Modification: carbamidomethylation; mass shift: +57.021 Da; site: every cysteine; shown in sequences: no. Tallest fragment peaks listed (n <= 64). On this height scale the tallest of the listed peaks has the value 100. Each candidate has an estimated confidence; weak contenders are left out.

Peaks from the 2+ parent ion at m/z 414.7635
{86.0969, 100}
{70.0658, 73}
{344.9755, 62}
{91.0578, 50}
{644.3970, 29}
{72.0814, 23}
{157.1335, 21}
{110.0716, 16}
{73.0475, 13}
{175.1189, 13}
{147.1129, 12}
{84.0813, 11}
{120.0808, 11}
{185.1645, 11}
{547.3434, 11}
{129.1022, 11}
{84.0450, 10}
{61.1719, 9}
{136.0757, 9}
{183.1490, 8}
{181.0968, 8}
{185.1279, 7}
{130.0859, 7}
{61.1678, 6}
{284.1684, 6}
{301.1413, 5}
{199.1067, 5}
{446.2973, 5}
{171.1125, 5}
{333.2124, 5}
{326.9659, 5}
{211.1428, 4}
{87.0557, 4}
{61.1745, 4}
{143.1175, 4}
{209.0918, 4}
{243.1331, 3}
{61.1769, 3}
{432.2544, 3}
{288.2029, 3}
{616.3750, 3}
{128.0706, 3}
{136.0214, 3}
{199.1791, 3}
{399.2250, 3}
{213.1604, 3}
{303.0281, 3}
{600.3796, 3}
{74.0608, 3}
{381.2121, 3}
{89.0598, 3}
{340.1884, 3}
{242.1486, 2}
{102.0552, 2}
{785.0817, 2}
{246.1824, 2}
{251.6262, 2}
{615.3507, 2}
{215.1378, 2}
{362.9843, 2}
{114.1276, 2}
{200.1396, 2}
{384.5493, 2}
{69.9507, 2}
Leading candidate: LAPTLSVK
Probability correct: 0.99
Molecular formula: C38H69N9O11 | Calculated mass: 827.5117 Da | Error: +1.0 ppm | Share of listed intensity explained: 52% | Bonds covered: 6 of 7 | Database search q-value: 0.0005 | From protein: Transaldolase (Taldo1, Q9EQS0) | Position in protein: 270-277 | Order not shown by the fragments: L1-A2
Explained peaks:
{86.0969, 100} = L/I immonium
{70.0658, 73} = P immonium
{344.9755, 62} = ?
{91.0578, 50} = ?
{644.3970, 29} = y6
{72.0814, 23} = V immonium
{157.1335, 21} = a2
{110.0716, 16} = ?
{73.0475, 13} = ?
{175.1189, 13} = ?
{147.1129, 12} = y1
{84.0813, 11} = K-NH3 immonium
{120.0808, 11} = ?
{185.1645, 11} = ?
{547.3434, 11} = y5
{129.1022, 11} = y1-H2O
{84.0450, 10} = ?
{61.1719, 9} = ?
{136.0757, 9} = ?
{183.1490, 8} = ?
{181.0968, 8} = internal PT-H2O
{185.1279, 7} = b2
{130.0859, 7} = y1-NH3
{61.1678, 6} = ?
{284.1684, 6} = ?
{301.1413, 5} = ?
{199.1067, 5} = internal PT
{446.2973, 5} = y4
{171.1125, 5} = internal PT-CO
{333.2124, 5} = y3
{326.9659, 5} = ?
{211.1428, 4} = ?
{87.0557, 4} = ?
{61.1745, 4} = ?
{143.1175, 4} = ?
{209.0918, 4} = ?
{243.1331, 3} = ?
{61.1769, 3} = ?
{432.2544, 3} = ?
{288.2029, 3} = ?
{616.3750, 3} = ?
{128.0706, 3} = ?
{136.0214, 3} = ?
{199.1791, 3} = ?
{399.2250, 3} = internal PTLS
{213.1604, 3} = ?
{303.0281, 3} = ?
{600.3796, 3} = ?
{74.0608, 3} = T immonium
{381.2121, 3} = ?
{89.0598, 3} = ?
{340.1884, 3} = ?
{242.1486, 2} = ?
{102.0552, 2} = ?
{785.0817, 2} = ?
{246.1824, 2} = y2
{251.6262, 2} = ?
{615.3507, 2} = ?
{215.1378, 2} = y4-NH3++
{362.9843, 2} = ?
{114.1276, 2} = ?
{200.1396, 2} = ?
{384.5493, 2} = ?
{69.9507, 2} = ?

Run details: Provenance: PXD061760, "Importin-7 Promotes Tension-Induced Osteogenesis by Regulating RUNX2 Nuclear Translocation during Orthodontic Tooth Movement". This one is from Rattus norvegicus. The study asks how the nuclear transport receptor importin-7 (IPO7) promotes tension-induced osteogenesis during orthodontic tooth movement. Rat bone marrow mesenchymal stem cells (BMSCs) under cyclic tensile strain were lysed, IPO7 was immunoprecipitated with an IgG control, and the co-precipitated proteins were identified by LC-MS/MS. The sample: material: bone marrow mesenchymal stem cells (lysate); pull-down: anti-IPO7 antibody; extract: immunoprecipitate. Enzyme used for proteolysis: trypsin. The experiment used Q Exactive as its mass spectrometer. The software merged each recognised isotope cluster into one peak at charge 1.